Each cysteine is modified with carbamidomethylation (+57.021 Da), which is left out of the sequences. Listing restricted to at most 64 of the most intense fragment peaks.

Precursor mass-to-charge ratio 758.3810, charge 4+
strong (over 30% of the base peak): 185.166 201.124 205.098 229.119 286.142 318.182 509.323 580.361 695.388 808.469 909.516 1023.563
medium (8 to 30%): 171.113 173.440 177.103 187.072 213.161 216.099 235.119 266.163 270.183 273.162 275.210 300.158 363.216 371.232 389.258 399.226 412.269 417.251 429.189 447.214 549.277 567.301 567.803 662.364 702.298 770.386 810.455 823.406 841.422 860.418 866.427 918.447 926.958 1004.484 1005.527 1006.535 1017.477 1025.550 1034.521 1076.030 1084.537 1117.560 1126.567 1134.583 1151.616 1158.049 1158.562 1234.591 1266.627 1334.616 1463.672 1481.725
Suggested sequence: FGIVEGLM(+15.99)TTIHAYTNDQNTLDAPHKK (confidence 99%)
Modified residues: oxidation on M8
Calculated mass: 3029.4917 Da
Cleavages seen: 17 of 26
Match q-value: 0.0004
Protein: Glyceraldehyde-3-phosphate dehydrogenase (gap, D5RAR0)
Position in protein: 167-193
Measured neutral mass: 3029.495 Da
Order not shown by the fragments: F1-G2, E5-L7, T9-I11, H12-Y14, T15-N16
Annotated peaks:
mz,ion
275.210,y2
412.269,y3
509.323,y4
580.361,y5
695.388,y6
808.469,y7
909.516,y8
1023.563,y9
1151.616,y10
1266.627,y11
1481.725,y13
926.958,y16++
1084.537,y19++
1158.049,y20++
205.098,b2
318.182,b3
417.251,b4
1004.484,b18++
1006.535,y9-NH3
1134.583,y10-NH3
567.301,y10-H2O++
567.803,y10-NH3++
918.447,y16-NH3++
1076.030,y19-NH3++
1234.591,y22-NH3++
177.103,a2
389.258,a4
171.113,int. GI
185.166,int. IV-CO
187.072,int. EG
201.124,int. VE-CO
213.161,int. IV
216.099,int. TN
229.119,int. VE
235.119,int. PH
266.163,int. HK
270.183,int. GIV
286.142,int. VEG
300.158,int. EGL
363.216,int. PHK
399.226,int. GIVE

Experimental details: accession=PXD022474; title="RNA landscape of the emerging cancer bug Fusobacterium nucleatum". Sample species: Fusobacterium nucleatum subsp. nucleatum ATCC 23726. The proteins were cleaved with trypsin. The instrument was Orbitrap Fusion, and the fragmentation method was HCD.